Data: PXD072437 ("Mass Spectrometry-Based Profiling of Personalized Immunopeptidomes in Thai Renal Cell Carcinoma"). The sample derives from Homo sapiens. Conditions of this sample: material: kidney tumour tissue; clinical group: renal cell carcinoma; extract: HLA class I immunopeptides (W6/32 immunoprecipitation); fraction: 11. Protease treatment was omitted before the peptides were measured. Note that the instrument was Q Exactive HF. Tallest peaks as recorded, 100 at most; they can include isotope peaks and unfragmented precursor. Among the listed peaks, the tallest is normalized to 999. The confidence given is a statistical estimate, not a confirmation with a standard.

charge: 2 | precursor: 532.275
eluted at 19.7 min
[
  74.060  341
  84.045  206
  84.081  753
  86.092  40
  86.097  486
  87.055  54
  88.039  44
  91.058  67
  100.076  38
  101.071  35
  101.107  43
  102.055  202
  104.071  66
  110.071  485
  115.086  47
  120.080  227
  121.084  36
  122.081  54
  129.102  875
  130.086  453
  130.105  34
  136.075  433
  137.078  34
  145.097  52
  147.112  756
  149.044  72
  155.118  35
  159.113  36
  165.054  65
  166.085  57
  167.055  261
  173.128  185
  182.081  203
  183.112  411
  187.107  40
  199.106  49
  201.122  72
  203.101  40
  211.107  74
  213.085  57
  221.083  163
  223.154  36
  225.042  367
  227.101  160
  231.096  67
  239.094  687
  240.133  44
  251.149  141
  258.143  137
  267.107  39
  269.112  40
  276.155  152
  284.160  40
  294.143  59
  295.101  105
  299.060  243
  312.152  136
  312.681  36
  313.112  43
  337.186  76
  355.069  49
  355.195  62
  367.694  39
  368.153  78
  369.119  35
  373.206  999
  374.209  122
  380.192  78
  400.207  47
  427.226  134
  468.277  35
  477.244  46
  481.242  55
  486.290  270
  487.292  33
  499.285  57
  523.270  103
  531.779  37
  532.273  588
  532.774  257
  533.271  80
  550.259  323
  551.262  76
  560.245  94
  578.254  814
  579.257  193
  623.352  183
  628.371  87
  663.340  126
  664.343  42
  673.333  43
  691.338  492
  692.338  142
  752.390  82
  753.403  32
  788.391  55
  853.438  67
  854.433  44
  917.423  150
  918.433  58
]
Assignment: (pyro)-QVTEHLPEK, probability 99%
Formula: C47H74N12O16
Calculated mass: 1062.5346 Da
Share of listed intensity explained: 74%
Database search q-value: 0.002
Measured neutral mass: 1062.535 Da
Order taken from the database: Q1-V2
What each peak is: imm T at 74.060, a1 at 84.045, imm K-NH3 at 84.081, imm L/I at 86.097, imm Q at 101.071, imm K at 101.107, imm E at 102.055, imm H at 110.071, y1-H2O at 129.102, y1-NH3 at 130.086, y1-H2O isotope at 130.105, y1 at 147.112, int. VT-CO at 173.128, a2 at 183.112, int. PE-CO at 199.106, int. VT at 201.122, int. TE-CO at 203.101, b2 at 211.107, int. TE-H2O at 213.085, int. HL-CO at 223.154, int. PE at 227.101, int. TE at 231.096, int. HL at 251.149, y2-H2O at 258.143, int. EH at 267.107, y2 at 276.155, a3 at 284.160, b3-H2O at 294.143, b3 at 312.152, y3-H2O at 355.195, y6-H2O++ at 367.694, int. TEH at 368.153, y3 at 373.206, y3 isotope at 374.209, int. EHL at 380.192, y7++ at 427.226, y4-H2O at 468.277, int. EHLP at 477.244, int. TEHL at 481.242, y4 at 486.290, y4 isotope at 487.292, precursor-H2O++ at 523.270, precursor++ at 532.273, precursor++ isotope at 532.774, precursor++ 2nd isotope at 533.271, a5 at 550.259, a5 isotope at 551.262, b5-H2O at 560.245, b5 at 578.254, b5 isotope at 579.257, y5 at 623.352, a6 at 663.340, a6 isotope at 664.343, b6-H2O at 673.333, b6 at 691.338, b6 isotope at 692.338, y6 at 752.390, y6 isotope at 753.403, b7 at 788.391, y7 at 853.438, y7 isotope at 854.433